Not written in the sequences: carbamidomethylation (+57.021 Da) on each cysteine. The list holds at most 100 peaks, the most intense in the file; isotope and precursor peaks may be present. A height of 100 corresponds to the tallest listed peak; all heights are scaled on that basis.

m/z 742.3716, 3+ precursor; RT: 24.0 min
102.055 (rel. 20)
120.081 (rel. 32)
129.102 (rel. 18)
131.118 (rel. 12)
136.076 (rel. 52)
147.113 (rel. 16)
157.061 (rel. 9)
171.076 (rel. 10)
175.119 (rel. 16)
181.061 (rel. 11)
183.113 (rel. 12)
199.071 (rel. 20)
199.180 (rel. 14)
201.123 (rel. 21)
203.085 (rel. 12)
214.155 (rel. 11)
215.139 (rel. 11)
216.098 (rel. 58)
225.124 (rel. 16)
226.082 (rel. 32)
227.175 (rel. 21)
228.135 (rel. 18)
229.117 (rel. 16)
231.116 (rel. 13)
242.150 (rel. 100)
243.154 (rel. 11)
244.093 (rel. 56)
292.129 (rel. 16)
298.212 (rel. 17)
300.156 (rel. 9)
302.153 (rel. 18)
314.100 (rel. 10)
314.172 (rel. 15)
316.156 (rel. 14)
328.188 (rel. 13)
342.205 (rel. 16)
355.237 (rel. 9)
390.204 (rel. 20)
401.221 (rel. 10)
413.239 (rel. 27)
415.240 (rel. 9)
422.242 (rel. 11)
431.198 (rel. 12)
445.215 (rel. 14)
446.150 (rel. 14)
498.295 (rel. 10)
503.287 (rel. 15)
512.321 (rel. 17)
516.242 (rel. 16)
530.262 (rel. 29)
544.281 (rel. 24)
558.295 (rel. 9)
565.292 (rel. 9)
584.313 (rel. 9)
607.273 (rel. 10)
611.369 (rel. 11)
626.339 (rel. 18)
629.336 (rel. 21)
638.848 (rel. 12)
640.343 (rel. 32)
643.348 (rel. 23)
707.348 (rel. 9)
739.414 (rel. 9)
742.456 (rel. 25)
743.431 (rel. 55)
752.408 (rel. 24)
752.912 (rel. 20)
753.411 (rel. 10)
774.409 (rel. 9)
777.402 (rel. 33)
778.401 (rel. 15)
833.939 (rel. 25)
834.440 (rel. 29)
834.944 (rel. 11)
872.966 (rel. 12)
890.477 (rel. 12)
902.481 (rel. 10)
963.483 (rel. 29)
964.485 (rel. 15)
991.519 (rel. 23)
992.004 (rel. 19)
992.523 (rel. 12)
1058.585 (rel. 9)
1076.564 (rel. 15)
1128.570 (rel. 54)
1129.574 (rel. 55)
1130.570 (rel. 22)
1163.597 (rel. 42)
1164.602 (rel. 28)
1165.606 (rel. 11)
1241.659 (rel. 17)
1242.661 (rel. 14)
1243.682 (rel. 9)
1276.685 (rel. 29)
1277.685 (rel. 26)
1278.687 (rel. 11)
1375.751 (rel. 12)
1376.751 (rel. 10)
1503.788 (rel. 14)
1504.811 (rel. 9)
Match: NESDLYGAVLSLWHHINEK (confidence 99%)
PTMs: none
Theoretical neutral mass: 2224.0913 Da
Precursor mass error: +0.8 ppm
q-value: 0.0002
Precursor neutral mass: 2224.093 Da
Interpreted peaks:
| m/z | ion |
|---|---|
| 102.06 | immonium E |
| 129.10 | y_1-H2O |
| 136.08 | immonium Y |
| 147.11 | y_1 |
| 216.10 | a_2 |
| 226.08 | b_2-H2O |
| 228.14 | internal GAV |
| 244.09 | b_2 |
| 292.13 | internal YGA |
| 314.10 | b_3-NH3 |
| 390.20 | y_3 |
| 446.15 | b_4 |
| 503.29 | y_4 |
| 638.85 | y_10^2 |
| 640.34 | y_5 |
| 752.41 | y_13^2 |
| 752.91 | y_13^2 isotope |
| 753.41 | y_13^2 2nd isotope |
| 777.40 | y_6 |
| 778.40 | y_6 isotope |
| 833.94 | y_14^2 |
| 834.44 | y_14^2 isotope |
| 834.94 | y_14^2 2nd isotope |
| 890.48 | y_15^2 |
| 963.48 | y_7 |
| 964.49 | y_7 isotope |
| 991.52 | y_17^2 |
| 1076.56 | y_8 |
| 1163.60 | y_9 |
| 1164.60 | y_9 isotope |
| 1165.61 | y_9 2nd isotope |
| 1276.69 | y_10 |
| 1277.69 | y_10 isotope |
| 1278.69 | y_10 2nd isotope |
| 1375.75 | y_11 |
| 1376.75 | y_11 isotope |
| 1503.79 | y_13 |
Apparently also in the isolation window: IQLPEYLGFFAGK [z=2] - b_2 242.15, b_3 355.24, y_4 422.24, y_7 739.41, y_8 902.48, y_10 1128.57, y_11 1241.66

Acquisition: Sampled organism(s): Vibrio cholerae O1 biovar El Tor str. N16961. Sample details: strain: N16961; material: membrane fraction; fraction: gel band 10. The peptides result from digestion with trypsin. The measurements were made on Orbitrap Fusion Lumos.